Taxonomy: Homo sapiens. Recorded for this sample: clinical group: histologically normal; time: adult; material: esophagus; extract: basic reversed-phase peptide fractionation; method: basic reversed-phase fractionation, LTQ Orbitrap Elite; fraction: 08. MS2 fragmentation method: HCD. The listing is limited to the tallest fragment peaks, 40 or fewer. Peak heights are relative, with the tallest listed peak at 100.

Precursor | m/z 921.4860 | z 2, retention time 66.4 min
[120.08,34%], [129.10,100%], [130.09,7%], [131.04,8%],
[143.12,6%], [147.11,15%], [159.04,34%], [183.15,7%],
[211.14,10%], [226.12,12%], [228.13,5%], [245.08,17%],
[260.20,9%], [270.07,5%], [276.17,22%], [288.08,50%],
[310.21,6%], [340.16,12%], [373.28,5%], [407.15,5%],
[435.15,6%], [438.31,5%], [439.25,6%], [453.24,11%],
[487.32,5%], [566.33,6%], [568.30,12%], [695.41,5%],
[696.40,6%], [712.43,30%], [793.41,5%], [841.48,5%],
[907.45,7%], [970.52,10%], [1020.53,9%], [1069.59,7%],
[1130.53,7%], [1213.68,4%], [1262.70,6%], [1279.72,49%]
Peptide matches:
1) [Carbamyl]-DEFKPLVEEPQNLIK (prob. 99%)
Modifications: carbamylation on the N-terminus | Elemental formula: C83H132N20O27 | Monoisotopic mass: 1840.9571 Da | From protein: Albumin (ALB, P02768) | Protein positions: 399-413 | Measured neutral mass: 1840.957 Da
Matched peaks: 120.08 immonium F; 129.10 y1-H2O; 130.09 y1-NH3; 131.04 a1; 147.11 y1; 159.04 b1; 183.15 int(PL-CO); 211.14 int(PL); 226.12 int(PQ); 228.13 int(NL); 260.20 y2; 270.07 b2-H2O; 276.17 int(FK); 288.08 b2; 310.21 int(PLV); 340.16 int(PQN); 373.28 y3; 407.15 a3; 435.15 b3; 438.31 int(KPLV); 439.25 int(PLVE); 453.24 int(PQNL); 487.32 y4; 566.33 int(PQNLI); 568.30 int(PLVEE); 695.41 y6-NH3; 712.43 y6; 841.48 y7; 970.52 y8; 1069.59 y9; 1130.53 b9; 1262.70 y11-NH3; 1279.72 y11